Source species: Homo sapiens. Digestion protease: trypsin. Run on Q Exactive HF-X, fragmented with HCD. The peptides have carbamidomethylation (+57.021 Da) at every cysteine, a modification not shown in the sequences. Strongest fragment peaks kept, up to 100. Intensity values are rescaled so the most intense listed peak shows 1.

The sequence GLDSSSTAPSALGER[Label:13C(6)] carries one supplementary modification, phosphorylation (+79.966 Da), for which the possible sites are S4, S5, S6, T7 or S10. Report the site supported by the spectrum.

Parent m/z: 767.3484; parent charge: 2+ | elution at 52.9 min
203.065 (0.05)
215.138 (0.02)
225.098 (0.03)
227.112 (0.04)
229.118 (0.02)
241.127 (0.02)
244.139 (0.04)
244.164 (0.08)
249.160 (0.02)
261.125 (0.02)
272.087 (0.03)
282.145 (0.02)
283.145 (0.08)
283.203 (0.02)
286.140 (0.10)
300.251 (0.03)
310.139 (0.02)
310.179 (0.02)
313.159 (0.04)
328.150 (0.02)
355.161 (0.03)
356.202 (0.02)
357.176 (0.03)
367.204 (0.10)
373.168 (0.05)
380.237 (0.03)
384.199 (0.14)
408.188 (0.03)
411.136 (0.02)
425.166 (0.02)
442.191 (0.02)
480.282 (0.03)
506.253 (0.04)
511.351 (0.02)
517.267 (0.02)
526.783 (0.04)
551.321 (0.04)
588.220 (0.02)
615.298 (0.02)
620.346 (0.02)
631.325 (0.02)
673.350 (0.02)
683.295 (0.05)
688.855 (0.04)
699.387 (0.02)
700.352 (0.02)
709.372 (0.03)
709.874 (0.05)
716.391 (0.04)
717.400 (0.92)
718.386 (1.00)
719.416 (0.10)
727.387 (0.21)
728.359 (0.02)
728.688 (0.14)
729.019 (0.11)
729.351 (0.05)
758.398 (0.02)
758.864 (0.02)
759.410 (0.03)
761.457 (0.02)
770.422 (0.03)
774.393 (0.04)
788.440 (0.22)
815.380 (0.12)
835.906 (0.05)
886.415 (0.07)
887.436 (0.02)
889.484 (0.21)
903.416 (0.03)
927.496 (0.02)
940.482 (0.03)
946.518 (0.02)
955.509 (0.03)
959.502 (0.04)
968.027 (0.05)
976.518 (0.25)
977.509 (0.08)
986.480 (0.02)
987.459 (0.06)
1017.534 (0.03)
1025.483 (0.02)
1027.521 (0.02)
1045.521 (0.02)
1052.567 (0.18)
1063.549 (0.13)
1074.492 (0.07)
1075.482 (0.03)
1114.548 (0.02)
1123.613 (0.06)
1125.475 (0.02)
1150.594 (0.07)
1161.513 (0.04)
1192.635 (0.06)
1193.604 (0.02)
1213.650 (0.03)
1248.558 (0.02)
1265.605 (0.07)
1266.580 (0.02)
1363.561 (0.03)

What is seen for y7^2+ at 408.188, y7 at 815.380 and y8 at 886.415 fits S10 and does not fit T7. Fits S10, not S6: y7 at 815.380, y8 at 886.415 and y9 at 987.459. ion(s): y7 at 815.380, y8 at 886.415 and y10 at 1074.492 | fits: S10 | does not fit: S5. The residue carrying it is S10: GLDSSSTAPS[Phospho]ALGER[Label:13C(6)].

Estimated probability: 0.99
Peak identities:
* 310.179 = y2
* 367.204 = y3
* 480.282 = y4
* 551.321 = y5
* 815.380 = y7
* 408.188 = y7^2+
* 886.415 = y8
* 987.459 = y9
* 1074.492 = y10
* 1161.513 = y11
* 1248.558 = y12
* 1363.561 = y13
* 286.140 = b3
* 373.168 = b4
* 620.346 = y6-H3PO4
* 717.400 = y7-H3PO4
* 788.440 = y8-H3PO4
* 889.484 = y9-H3PO4
* 976.518 = y10-H3PO4
* 1063.549 = y11-H3PO4
* 1150.594 = y12-H3PO4
* 1265.605 = y13-H3PO4
* 355.161 = b4-H2O
* 442.191 = b5-H2O
* 203.065 = internal DS
* 229.118 = internal LD
* 357.176 = internal STAP